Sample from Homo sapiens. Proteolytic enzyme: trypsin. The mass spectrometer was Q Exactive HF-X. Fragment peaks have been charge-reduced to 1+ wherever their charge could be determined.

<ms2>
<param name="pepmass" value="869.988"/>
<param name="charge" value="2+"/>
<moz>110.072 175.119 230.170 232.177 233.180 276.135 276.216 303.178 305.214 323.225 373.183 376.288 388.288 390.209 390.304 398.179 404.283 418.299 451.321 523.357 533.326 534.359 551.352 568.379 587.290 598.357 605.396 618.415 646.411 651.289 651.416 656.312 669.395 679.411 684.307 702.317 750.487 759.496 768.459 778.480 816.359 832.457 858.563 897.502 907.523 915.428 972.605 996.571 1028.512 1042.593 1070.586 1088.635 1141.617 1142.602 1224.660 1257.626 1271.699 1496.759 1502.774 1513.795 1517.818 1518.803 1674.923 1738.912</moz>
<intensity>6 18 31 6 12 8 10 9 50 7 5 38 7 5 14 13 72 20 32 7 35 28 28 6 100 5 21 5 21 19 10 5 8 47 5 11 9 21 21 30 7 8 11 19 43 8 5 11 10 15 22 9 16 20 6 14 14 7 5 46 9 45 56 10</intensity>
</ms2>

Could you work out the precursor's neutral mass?
1737.961 Da, calculated as (m/z − 1.00728) × 2.

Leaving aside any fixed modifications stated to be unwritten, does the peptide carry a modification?
Yes, this peptide has a TMTpro tag on the N-terminus, oxidation on M8 and a TMTpro tag on K9.

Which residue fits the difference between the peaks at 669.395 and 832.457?
Gap of 163.062 observed, consistent with residue mass 163.063 for tyrosine (Y).

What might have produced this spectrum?
1. [TMTpro]-VFQVEYAM[Oxidation]K[TMTpro], 99%

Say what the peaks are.
y1+	451.321
y2+	598.357
y3+	669.395
y4+	832.457
b1+	404.283
b2+	551.352
b3+	679.411
b4+	778.480
b5+	907.523
b6+	1070.586
b7+	1141.617
y2-CH4SO+	534.359
y3-CH4SO+	605.396
y4-CH4SO+	768.459
y5-CH4SO+	897.502
y6-CH4SO+	996.571
y8-CH4SO+	1271.699
b8-CH4SO+	1224.660
a1+	376.288
a2+	523.357
a3+	651.416
a4+	750.487
a6+	1042.593
tag ion	305.214